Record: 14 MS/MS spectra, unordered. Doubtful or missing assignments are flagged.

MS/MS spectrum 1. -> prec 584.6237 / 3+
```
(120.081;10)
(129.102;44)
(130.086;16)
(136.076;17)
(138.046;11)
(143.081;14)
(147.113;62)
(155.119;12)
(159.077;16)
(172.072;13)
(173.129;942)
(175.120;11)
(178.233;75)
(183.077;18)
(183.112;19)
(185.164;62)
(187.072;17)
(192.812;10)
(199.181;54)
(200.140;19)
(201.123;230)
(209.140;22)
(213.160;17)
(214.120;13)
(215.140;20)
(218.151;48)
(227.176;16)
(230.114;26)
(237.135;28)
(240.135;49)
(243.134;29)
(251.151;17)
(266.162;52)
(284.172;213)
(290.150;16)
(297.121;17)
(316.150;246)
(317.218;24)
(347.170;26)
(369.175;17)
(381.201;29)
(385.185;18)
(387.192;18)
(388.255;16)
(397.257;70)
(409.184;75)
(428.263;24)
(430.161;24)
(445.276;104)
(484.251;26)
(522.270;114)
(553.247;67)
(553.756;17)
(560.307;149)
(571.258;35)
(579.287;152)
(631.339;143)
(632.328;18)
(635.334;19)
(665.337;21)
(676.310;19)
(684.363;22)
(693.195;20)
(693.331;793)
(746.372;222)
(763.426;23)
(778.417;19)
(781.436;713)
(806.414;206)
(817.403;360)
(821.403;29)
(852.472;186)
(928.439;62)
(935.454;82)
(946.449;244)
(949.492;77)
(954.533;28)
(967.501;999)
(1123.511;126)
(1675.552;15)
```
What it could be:
- HVGDLGNIEADADGAVAK, almost certain
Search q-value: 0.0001
Neutral mass: 1750.849 Da
Fragment ions:
ion	m/z
y1-H2O	129.102
y1-NH3	130.086
y1	147.113
AD-CO internal	159.077
GN internal	172.072
AD internal	187.072
y2-H2O	200.140
y2-NH3	201.123
a2	209.140
IE-CO internal	215.140
y2	218.151
b2	237.135
IE internal	243.134
a3	266.162
b6++	290.150
y3	317.218
b7++	347.170
y4	388.255
b4	409.184
y5	445.276
b5	522.270
y6	560.307
b6	579.287
y7	631.339
a7	665.337
b7-NH3	676.310
b7	693.331
y8	746.372
a8	778.417
b8	806.414
y9	817.403
y10-H2O	928.439
b9	935.454
y10	946.449

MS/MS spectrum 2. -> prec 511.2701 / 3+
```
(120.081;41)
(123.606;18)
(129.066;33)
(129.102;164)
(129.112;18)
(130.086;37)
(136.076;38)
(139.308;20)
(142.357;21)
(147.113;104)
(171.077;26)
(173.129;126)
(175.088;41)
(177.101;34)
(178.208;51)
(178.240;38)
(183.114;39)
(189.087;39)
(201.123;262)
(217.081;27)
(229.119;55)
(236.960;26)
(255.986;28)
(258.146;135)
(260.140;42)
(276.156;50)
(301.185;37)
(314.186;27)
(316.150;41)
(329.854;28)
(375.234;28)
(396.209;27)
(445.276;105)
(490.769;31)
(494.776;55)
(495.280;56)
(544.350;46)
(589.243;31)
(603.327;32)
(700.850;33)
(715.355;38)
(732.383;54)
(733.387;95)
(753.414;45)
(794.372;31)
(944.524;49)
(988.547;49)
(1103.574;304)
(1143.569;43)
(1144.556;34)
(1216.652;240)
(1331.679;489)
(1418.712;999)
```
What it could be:
- LSDLDGETRGLVEK, almost certain
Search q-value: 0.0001
Neutral mass: 1530.788 Da
Fragment ions:
ion	m/z
y1-H2O	129.102
imm R	129.112
y1-NH3	130.086
y1	147.113
a2	173.129
b2-H2O	183.114
b2	201.123
DL internal	229.119
y2-H2O	258.146
y2	276.156
b3	316.150
y9++	494.776
y9++ 13C	495.280
y13-H2O++	700.850
y9	988.547
y10	1103.574
y11	1216.652
y12	1331.679
y13	1418.712

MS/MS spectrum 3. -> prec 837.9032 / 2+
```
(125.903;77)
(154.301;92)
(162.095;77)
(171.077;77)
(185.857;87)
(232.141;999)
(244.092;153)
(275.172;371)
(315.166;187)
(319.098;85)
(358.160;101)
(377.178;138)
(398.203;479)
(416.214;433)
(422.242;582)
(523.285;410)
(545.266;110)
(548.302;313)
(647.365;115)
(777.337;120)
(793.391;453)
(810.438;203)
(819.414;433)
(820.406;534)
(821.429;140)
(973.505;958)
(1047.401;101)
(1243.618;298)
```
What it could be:
- STQDGNVYYVNTVSK, highly likely
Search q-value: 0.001
Neutral mass: 1673.792 Da
Fragment ions:
ion	m/z
b2-H2O	171.077
VNT internal	315.166
NVY internal	377.178
y5	548.302
y6	647.365
y7	810.438
y8	973.505
y11	1243.618

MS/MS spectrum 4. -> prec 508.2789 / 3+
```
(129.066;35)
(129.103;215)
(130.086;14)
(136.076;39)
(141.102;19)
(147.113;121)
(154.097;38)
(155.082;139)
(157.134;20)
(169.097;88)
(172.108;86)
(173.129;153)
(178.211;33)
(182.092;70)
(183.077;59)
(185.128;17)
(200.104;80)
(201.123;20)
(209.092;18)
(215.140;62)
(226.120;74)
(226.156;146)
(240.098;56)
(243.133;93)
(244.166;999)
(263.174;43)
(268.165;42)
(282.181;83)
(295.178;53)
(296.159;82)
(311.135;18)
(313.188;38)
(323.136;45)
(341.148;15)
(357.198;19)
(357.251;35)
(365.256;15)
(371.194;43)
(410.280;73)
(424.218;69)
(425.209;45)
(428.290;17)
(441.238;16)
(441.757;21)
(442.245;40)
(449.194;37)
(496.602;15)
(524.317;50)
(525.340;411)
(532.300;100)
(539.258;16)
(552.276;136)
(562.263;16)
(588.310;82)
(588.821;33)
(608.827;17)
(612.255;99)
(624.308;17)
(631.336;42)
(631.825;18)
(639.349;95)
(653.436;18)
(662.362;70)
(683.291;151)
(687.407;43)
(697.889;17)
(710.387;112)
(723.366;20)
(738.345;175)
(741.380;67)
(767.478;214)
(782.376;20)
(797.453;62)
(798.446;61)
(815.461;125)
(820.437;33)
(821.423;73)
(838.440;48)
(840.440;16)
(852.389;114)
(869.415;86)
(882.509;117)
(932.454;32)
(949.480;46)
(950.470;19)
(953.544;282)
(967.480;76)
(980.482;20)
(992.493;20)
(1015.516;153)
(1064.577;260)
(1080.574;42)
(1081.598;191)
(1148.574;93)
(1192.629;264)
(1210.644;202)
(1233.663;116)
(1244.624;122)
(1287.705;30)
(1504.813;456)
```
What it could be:
- QALEQADNKPAIPK, almost certain
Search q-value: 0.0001
Neutral mass: 1521.815 Da
Fragment ions:
ion	m/z
y1-H2O	129.103
y1-NH3	130.086
PA-CO internal	141.102
y1	147.113
AL-CO internal	157.134
PA internal	169.097
a2	172.108
b2-H2O	182.092
b2-NH3	183.077
AL internal	185.128
b2	200.104
LE-CO internal	215.140
y2-H2O	226.156
LE internal	243.133
y2	244.166
y5++	263.174
PAI internal	282.181
b3-H2O	295.178
b3-NH3	296.159
b3	313.188
y3	357.251
LEQ internal	371.194
y4-H2O	410.280
b4-H2O	424.218
y4	428.290
y8++	441.757
y5	525.340
y10-H2O++	532.300
b5-H2O	552.276
b12-H2O++	631.336
b12-NH3++	631.825
y6	653.436
y12++	662.362
y13++	697.889
b7-H2O	738.345
y7	767.478
b8-H2O	852.389
y8	882.509
y9	953.544
b9-H2O	980.482
y10-NH3	1064.577
y10	1081.598
b11-H2O	1148.574
y11-H2O	1192.629
y11	1210.644

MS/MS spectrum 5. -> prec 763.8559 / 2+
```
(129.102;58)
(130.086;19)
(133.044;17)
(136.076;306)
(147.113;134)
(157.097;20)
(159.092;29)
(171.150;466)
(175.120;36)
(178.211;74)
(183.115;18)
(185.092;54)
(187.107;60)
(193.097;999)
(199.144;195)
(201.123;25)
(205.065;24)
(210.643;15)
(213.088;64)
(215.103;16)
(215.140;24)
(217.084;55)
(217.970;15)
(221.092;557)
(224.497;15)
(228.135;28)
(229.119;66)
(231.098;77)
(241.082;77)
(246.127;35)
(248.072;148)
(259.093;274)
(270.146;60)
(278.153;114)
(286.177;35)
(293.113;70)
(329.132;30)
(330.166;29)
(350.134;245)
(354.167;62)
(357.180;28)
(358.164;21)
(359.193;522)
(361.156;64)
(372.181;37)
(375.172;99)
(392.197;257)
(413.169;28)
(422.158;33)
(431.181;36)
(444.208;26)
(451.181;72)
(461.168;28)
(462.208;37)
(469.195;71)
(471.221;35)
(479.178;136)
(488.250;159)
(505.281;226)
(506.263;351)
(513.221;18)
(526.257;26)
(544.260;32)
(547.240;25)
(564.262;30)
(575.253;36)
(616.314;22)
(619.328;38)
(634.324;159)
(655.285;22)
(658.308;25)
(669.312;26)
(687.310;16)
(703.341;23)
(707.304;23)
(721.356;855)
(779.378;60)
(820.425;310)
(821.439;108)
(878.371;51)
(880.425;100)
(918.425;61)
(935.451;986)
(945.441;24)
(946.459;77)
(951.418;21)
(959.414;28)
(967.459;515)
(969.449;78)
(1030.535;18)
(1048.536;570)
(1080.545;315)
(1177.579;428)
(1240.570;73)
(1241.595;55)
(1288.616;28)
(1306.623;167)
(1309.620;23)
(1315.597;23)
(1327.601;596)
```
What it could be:
- GYEELDVSELNMK, almost certain
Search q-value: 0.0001
Neutral mass: 1525.697 Da
Fragment ions:
ion	m/z
y1-H2O	129.102
y1-NH3	130.086
imm Y	136.076
y1	147.113
VS internal	187.107
a2	193.097
LD-CO internal	201.123
DV internal	215.103
SE internal	217.084
b2	221.092
LN internal	228.135
LD internal	229.119
EE-CO internal	231.098
EE-H2O internal	241.082
EE internal	259.093
y2	278.153
YE internal	293.113
SEL internal	330.166
b3	350.134
ELD internal	358.164
y3-NH3	375.172
y3	392.197
YEE internal	422.158
DVSE internal	431.181
SELN internal	444.208
a4	451.181
b4-H2O	461.168
b4	479.178
y4-NH3	488.250
y4	505.281
y5-H2O	616.314
y5	634.324
y6-H2O	703.341
y6	721.356
y7	820.425
y8-NH3	918.425
y8	935.451
y9-H2O	1030.535
y9	1048.536
y10	1177.579
y11-H2O	1288.616
y11	1306.623

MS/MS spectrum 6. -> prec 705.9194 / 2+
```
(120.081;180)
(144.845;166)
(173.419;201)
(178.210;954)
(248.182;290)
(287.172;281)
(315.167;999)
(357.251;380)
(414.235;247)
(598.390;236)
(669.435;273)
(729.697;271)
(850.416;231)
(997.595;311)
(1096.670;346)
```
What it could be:
- VVNTAEVVKNPLK, about even
Neutral mass: 1409.824 Da
Fragment ions:
ion	m/z
y3	357.251
b4	414.235
y9	997.595

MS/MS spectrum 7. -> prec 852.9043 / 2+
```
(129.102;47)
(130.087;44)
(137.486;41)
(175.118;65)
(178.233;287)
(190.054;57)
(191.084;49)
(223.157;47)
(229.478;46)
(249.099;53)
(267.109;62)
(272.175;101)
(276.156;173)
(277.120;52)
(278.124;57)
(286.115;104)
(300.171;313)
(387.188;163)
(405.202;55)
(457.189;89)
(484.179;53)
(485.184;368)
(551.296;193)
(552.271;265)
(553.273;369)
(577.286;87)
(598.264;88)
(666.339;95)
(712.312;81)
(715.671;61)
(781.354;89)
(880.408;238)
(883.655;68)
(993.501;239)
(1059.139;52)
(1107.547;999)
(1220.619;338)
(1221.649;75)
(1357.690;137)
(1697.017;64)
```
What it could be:
- SMEHINLVDDAASFR, almost certain
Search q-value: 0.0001
Neutral mass: 1703.794 Da
Fragment ions:
ion	m/z
y1	175.118
a2	191.084
EH-H2O internal	249.099
EH internal	267.109
a4	457.189
b4	485.184
y5	551.296
b5	598.264
b6	712.312
y7	781.354
y8	880.408
y9	993.501
y10	1107.547
y11	1220.619
y12	1357.690

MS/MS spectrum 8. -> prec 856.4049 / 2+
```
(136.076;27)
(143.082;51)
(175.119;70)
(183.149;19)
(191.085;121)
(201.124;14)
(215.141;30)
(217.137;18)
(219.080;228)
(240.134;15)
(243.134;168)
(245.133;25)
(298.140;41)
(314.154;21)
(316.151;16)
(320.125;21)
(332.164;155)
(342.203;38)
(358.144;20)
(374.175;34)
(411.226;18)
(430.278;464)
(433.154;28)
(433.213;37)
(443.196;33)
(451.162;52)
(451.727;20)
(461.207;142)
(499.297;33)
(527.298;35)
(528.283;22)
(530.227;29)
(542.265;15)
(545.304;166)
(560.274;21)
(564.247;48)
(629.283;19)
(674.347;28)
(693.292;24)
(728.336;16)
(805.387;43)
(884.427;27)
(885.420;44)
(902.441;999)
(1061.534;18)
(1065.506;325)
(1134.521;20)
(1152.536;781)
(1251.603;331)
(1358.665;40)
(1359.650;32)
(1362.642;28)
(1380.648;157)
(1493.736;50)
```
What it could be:
- M[+15.9949]ALDLSDYIPELC[+57.0215]R, more likely than not
Neutral mass: 1710.795 Da
Fragment ions:
ion	m/z
imm Y	136.076
y1	175.119
a2	191.085
b2	219.080
DLS-H2O internal	298.140
b3-H2O	314.154
DLS internal	316.151
b3	332.164
LDL internal	342.203
b5-H2O	542.265
b5	560.274
y8	1065.506
y9-H2O	1134.521
y9	1152.536
b12-H2O	1359.650
y11-H2O	1362.642
y11	1380.648
y12	1493.736

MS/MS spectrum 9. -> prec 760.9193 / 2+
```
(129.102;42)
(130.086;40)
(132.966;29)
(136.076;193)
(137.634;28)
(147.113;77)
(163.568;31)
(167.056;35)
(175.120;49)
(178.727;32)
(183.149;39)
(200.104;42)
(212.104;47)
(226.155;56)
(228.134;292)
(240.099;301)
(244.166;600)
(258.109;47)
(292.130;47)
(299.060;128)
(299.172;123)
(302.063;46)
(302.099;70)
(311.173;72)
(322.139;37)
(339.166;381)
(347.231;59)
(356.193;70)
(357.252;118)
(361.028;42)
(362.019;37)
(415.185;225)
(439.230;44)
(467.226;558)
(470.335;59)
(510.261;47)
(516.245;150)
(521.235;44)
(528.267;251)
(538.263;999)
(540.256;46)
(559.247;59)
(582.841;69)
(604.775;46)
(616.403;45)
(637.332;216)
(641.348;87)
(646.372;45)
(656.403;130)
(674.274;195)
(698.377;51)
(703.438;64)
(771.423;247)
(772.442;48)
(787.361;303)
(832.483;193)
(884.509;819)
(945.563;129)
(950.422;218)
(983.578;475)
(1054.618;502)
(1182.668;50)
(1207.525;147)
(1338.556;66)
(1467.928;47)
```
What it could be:
- [-17.0265]-QQVQAVIDADLLPK, almost certain
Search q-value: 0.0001
Neutral mass: 1519.824 Da
Fragment ions:
ion	m/z
y1-H2O	129.102
y1-NH3	130.086
y1	147.113
QA internal	200.104
a2	212.104
y2-H2O	226.155
QV internal	228.134
b2	240.099
y2	244.166
VQA internal	299.172
DAD internal	302.099
a3	311.173
b3-NH3	322.139
b3	339.166
QVQ internal	356.193
y3	357.252
IDAD internal	415.185
a4	439.230
b4	467.226
y4	470.335
b5-NH3	521.235
b5	538.263
y11-H2O++	582.841
b6	637.332
y6	656.403
y7	771.423
y8	884.509
y9	983.578
y10	1054.618
y11	1182.668

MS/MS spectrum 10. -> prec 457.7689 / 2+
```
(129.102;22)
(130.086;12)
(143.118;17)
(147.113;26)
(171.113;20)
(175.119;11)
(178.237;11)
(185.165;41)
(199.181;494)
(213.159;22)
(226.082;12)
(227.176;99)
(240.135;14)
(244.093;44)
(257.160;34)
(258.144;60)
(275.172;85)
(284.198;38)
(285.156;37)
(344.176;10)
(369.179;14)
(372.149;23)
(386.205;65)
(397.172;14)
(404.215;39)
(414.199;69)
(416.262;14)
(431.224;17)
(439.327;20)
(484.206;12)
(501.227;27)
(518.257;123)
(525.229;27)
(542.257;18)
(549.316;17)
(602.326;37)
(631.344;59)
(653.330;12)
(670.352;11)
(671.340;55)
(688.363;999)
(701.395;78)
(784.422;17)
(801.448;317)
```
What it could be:
- LLGLNEQK, almost certain
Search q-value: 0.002
Neutral mass: 913.523 Da
Fragment ions:
ion	m/z
y1-H2O	129.102
y1-NH3	130.086
LG-CO internal	143.118
y1	147.113
LG internal	171.113
a2	199.181
NE-H2O internal	226.082
b2	227.176
NE internal	244.093
y2-H2O	257.160
y2-NH3	258.144
y2	275.172
b3	284.198
GLN internal	285.156
NEQ internal	372.149
y3-H2O	386.205
y3	404.215
GLNE internal	414.199
y4-NH3	501.227
y4	518.257
y5	631.344
y6-H2O	670.352
y6-NH3	671.340
y6	688.363
y7-NH3	784.422
y7	801.448

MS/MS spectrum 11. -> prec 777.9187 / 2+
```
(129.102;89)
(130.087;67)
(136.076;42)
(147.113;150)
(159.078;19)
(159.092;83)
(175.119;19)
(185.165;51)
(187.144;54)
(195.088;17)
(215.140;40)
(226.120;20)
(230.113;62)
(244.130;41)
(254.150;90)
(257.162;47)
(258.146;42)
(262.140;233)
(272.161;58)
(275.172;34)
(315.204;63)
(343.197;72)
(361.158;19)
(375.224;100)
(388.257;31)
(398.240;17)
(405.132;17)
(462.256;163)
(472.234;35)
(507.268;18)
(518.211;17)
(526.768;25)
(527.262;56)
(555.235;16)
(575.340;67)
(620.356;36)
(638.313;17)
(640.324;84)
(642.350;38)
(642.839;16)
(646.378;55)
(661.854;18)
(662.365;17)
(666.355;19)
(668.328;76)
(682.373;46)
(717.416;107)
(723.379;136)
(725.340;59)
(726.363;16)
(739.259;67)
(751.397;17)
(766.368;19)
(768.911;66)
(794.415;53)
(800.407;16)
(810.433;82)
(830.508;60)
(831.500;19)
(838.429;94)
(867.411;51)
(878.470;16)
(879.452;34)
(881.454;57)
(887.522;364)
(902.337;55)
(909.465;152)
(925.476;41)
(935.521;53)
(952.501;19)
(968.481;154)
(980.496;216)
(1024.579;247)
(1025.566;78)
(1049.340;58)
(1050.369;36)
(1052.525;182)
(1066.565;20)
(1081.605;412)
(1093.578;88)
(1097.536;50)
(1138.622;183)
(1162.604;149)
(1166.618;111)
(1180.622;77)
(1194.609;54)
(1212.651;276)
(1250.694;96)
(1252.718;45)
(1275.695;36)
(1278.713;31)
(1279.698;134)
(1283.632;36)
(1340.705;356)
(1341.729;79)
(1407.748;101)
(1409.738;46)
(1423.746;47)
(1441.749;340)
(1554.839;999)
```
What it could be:
- ITGAMGHGLAALSLDK, almost certain
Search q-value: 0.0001
Neutral mass: 1553.823 Da
Fragment ions:
ion	m/z
y1-H2O	129.102
y1-NH3	130.087
y1	147.113
TG internal	159.078
a2	187.144
GH internal	195.088
b2	215.140
TGA internal	230.113
y2-H2O	244.130
b3-H2O	254.150
y2	262.140
b3	272.161
a4	315.204
b4	343.197
TGAM internal	361.158
y3	375.224
y4	462.256
y5	575.340
a7	640.324
y13++	642.350
y6	646.378
y14-H2O++	661.854
b7	668.328
y7	717.416
b8	725.340
parent-H2O++	768.911
a9	810.433
y8	830.508
b9	838.429
y9	887.522
b10	909.465
a11	952.501
b11	980.496
y10	1024.579
y11	1081.605
b12	1093.578
b13-H2O	1162.604
b13	1180.622
y12	1212.651
b14-H2O	1275.695
y14	1340.705
y15-H2O	1423.746
y15	1441.749
parent	1554.839

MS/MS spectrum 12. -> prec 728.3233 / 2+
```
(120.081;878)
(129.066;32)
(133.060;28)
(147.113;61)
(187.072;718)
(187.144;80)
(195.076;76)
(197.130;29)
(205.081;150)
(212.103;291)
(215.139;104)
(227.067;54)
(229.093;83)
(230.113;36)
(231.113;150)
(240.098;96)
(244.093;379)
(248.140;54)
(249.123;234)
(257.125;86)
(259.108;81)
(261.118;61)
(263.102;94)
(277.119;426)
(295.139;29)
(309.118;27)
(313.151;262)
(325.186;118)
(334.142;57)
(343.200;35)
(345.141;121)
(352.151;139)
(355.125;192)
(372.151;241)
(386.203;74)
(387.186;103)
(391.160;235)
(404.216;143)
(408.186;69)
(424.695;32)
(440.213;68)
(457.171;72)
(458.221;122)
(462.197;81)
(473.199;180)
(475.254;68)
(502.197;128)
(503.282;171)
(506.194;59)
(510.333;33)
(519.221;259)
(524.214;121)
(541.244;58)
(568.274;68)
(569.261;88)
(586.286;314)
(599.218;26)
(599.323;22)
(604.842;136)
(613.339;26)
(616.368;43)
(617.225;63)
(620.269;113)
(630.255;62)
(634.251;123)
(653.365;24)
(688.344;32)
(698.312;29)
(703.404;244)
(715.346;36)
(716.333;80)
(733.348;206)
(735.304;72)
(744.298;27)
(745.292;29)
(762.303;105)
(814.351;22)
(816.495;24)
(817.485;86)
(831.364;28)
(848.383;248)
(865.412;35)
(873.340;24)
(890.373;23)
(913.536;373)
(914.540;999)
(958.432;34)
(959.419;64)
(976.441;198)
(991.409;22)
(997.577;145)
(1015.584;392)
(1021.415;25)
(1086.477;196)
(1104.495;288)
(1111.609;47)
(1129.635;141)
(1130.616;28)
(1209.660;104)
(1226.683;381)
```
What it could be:
- ITQDQFDQQFEG, almost certain
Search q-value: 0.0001
Neutral mass: 1454.632 Da
Fragment ions:
ion	m/z
imm F	120.081
y2-H2O	187.072
a2	187.144
b2-H2O	197.130
y2	205.081
b2	215.139
b3-H2O	325.186
y3-H2O	334.142
b3	343.200
TQD internal	345.141
y3	352.151
QDQ internal	372.151
DQF internal	391.160
b4-H2O	440.213
b4	458.221
y4-H2O	462.197
TQDQ internal	473.199
QDQF internal	519.221
b5-H2O	568.274
b5-NH3	569.261
b5	586.286
b6-H2O	715.346
b6-NH3	716.333
b6	733.348
b7-NH3	831.364
b7	848.383
b8-H2O	958.432
b8-NH3	959.419
b8	976.441
b9-H2O	1086.477
b9	1104.495

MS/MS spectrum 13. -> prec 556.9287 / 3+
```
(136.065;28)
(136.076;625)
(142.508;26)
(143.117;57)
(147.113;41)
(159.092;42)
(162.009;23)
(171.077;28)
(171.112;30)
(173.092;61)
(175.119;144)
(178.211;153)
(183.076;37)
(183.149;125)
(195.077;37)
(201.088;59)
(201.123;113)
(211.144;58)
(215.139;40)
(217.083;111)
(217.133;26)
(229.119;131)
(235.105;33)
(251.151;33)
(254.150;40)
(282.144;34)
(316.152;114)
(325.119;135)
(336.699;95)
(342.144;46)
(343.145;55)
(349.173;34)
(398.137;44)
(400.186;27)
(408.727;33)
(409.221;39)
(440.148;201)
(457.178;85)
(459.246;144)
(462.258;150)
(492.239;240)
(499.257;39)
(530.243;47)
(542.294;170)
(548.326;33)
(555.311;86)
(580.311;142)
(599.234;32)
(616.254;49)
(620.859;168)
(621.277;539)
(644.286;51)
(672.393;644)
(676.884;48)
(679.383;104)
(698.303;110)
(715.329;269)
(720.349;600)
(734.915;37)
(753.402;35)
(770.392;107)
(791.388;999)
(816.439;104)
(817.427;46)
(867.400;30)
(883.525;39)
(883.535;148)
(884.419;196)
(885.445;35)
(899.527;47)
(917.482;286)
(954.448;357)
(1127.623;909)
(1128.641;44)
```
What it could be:
- TDVVDNAYAVEWMR, almost certain
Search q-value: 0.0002
Neutral mass: 1667.764 Da
Fragment ions:
ion	m/z
imm Y	136.076
AV-CO internal	143.117
imm W	159.092
AV internal	171.112
y1	175.119
VE-CO internal	201.123
b2	217.083
VE internal	229.119
b3	316.152
y3	492.239
b5	530.243
y4	621.277
b6	644.286
b7-NH3	698.303
b7	715.329
y5	720.349
y6	791.388
y7	954.448

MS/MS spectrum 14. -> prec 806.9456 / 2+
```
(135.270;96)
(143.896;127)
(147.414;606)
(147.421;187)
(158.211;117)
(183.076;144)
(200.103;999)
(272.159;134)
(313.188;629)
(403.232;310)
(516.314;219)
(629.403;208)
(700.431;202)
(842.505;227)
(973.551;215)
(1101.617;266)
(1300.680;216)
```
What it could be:
- AQIAQQMAAALIAQGK, almost certain
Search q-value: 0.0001
Neutral mass: 1611.877 Da
Fragment ions:
ion	m/z
b2-NH3	183.076
b2	200.103
b3	313.188
y4	403.232
y5	516.314
y6	629.403
y7	700.431
y9	842.505
y10	973.551
y11	1101.617
y13	1300.680

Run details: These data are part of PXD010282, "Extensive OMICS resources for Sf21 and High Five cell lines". Organisms in this study: Spodoptera frugiperda and Trichoplusia ni. The digesting enzyme was trypsin. Note that fragments of known charge are reported as if singly charged.